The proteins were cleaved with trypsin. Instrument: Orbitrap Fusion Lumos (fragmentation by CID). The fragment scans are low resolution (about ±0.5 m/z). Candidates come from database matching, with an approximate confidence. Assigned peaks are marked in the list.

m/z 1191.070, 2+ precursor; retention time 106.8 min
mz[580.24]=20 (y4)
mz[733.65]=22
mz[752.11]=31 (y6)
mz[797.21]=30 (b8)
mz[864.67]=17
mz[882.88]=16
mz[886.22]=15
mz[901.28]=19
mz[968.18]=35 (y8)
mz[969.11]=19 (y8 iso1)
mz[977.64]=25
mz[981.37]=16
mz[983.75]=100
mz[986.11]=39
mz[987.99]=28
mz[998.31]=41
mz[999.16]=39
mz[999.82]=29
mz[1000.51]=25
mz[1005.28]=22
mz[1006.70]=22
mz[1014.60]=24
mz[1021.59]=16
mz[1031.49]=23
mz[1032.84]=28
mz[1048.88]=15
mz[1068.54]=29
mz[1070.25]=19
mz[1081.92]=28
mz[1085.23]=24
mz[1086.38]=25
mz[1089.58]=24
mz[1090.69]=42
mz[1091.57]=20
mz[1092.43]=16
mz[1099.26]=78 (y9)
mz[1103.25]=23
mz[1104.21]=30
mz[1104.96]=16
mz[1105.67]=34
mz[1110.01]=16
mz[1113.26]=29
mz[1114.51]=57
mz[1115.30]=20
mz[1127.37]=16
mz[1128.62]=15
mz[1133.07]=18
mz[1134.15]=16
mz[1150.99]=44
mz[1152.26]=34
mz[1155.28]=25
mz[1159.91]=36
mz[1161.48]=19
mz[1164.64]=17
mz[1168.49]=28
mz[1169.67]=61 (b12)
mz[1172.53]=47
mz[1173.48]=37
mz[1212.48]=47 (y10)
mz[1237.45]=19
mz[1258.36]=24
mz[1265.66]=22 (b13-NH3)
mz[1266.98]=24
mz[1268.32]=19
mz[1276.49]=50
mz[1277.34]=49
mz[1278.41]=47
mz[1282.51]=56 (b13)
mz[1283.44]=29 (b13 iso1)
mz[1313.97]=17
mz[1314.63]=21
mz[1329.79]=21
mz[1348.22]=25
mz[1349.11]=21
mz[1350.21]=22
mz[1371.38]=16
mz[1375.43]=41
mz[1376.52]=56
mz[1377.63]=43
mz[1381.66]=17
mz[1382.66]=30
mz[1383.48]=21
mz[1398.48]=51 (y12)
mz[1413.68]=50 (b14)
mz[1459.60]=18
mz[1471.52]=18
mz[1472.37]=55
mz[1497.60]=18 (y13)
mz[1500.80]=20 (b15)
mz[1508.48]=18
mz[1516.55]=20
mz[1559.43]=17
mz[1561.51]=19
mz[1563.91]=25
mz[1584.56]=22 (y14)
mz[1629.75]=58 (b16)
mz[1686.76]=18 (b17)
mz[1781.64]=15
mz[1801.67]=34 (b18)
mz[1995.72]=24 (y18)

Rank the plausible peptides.
LSGKPTNVSVSVIMSEGDGIC[Nethylmaleimide]Y
Conf.: firm, 99%

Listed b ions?
b8, b12, b13, b14, b15, b16, b17 and b18.

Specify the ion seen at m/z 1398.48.
The peak at m/z 1398.48 is the ion y12, which here means the last 12 residues (SVIMSEGDGICY), charge 1+.